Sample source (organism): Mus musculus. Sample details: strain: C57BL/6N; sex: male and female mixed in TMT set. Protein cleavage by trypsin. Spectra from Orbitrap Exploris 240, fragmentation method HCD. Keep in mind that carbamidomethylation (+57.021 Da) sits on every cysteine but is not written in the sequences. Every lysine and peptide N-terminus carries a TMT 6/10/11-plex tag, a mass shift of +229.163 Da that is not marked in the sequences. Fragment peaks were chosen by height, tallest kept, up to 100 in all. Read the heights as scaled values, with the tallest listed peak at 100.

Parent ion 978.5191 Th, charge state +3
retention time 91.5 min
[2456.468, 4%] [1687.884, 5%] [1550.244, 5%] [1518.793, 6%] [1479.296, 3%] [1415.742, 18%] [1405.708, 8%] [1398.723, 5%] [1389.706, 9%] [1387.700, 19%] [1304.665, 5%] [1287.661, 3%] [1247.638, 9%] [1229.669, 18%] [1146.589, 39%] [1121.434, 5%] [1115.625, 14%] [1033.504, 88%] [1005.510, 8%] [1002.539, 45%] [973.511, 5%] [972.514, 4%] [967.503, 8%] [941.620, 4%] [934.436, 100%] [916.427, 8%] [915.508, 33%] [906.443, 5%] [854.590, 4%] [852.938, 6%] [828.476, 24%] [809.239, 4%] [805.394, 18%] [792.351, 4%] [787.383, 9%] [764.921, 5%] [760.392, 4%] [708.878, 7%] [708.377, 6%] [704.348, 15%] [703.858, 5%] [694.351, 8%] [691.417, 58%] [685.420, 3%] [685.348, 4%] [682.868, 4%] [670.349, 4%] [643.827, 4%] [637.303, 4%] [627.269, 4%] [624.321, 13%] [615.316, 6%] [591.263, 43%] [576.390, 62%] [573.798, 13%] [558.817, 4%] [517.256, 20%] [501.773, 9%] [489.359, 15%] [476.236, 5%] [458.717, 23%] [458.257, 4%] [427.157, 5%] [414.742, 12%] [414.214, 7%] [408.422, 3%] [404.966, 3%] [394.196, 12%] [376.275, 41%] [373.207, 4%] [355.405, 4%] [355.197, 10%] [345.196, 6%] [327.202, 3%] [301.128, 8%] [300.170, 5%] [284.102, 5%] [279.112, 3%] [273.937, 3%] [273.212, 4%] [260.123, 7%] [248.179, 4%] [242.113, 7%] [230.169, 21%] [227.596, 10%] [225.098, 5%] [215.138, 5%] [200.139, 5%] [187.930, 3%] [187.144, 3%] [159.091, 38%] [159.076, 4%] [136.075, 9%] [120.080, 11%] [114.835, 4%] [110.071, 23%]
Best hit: DMDLTEVITGTLWNLSSHDSIK
Chance of being right: 99%
Next best: none found
Formula: C123[13C]8H211N29[15N]2O42S
Calculated mass: 2932.5258 Da
Precursor error: +3.3 ppm
Explained intensity: 76%
Bonds covered: 21 of 21
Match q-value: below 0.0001
Observed mass: 2932.535 Da
Peak assignments:
ion	m/z
y1 +K	376.275
y2 +I	489.359
y3 +S	576.390
y4 +D	691.417
y5 +H	828.476
y5++	414.742
y6 +S	915.508
y6++	458.257
y7 +S	1002.539
y7++	501.773
y8 +L	1115.625
y9 +N	1229.669
y10 +W	1415.742
y10++	708.377
y11++ +L	764.921
b1 +D	345.196
b2 +M	476.236
b3 +D	591.263
b4 +L	704.348
b5 +T	805.394
b6 +E	934.436
b7 +V	1033.504
b8 +I	1146.589
b9 +T	1247.638
b10 +G	1304.665
b11 +T	1405.708
b12 +L	1518.793
y10-NH3	1398.723
b5-H2O	787.383
b6-H2O	916.427
b11-H2O	1387.700
a6	906.443
a7	1005.510
parent-H2O+++	972.514
TG internal	159.076
LT-CO internal	187.144
LT internal	215.138
SH internal	225.098
TGT-H2O internal	242.113
TGT internal	260.123
LW internal	300.170
WN internal	301.128
ITGT internal	373.207
LWN internal	414.214
SSHD internal	427.157
imm H	110.071
imm W	159.091
whole tag	230.169
y10++ 13C	708.878